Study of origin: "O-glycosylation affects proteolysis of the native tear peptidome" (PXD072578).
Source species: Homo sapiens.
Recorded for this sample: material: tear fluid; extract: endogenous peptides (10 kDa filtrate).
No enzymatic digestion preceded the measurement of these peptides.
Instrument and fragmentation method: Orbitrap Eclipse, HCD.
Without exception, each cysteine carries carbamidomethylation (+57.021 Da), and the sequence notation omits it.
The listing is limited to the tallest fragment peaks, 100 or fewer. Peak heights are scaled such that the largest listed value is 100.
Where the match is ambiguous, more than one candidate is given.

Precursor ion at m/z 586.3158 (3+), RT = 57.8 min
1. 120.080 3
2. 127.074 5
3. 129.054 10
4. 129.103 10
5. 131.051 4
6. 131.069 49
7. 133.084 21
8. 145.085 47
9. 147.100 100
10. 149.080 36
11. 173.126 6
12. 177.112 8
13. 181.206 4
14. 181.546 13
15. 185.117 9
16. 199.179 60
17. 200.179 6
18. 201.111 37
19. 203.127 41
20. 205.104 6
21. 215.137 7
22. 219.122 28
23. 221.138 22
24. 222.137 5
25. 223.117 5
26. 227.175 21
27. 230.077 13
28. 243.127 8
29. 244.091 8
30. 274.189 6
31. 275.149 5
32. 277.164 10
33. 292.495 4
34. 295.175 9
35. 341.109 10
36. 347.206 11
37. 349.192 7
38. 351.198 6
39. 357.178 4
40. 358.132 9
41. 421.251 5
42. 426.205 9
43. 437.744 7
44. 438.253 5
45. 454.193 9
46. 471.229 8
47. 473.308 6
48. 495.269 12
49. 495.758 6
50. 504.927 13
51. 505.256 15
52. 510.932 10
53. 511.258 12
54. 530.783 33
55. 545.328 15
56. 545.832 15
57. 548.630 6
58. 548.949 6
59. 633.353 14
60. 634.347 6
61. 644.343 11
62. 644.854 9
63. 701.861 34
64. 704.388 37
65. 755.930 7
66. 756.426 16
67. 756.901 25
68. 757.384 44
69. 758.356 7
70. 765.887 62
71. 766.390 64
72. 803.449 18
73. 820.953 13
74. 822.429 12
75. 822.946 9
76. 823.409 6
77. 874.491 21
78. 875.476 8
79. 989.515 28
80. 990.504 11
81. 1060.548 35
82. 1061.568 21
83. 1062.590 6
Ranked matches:
- LLQDNIADAVACAKRV, 99%
Precursor error: -2.6 ppm; Bonds covered: 11 of 15; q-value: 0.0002; Order not shown by the fragments: N5-I6, C12-K14, R15-V16
Ions assigned: 274.189 y2, 633.353 y5, 704.388 y6, 803.449 y7, 874.491 y8, 437.744 y8²⁺, 989.515 y9, 495.269 y9²⁺, 1060.548 y10, 530.783 y10²⁺, 644.343 y12²⁺, 701.861 y13²⁺, 765.887 y14²⁺, 822.429 y15²⁺, 227.175 b2, 757.384 y14-NH3²⁺, 199.179 a2, 357.178 int LQD, 766.390 y14²⁺ iso1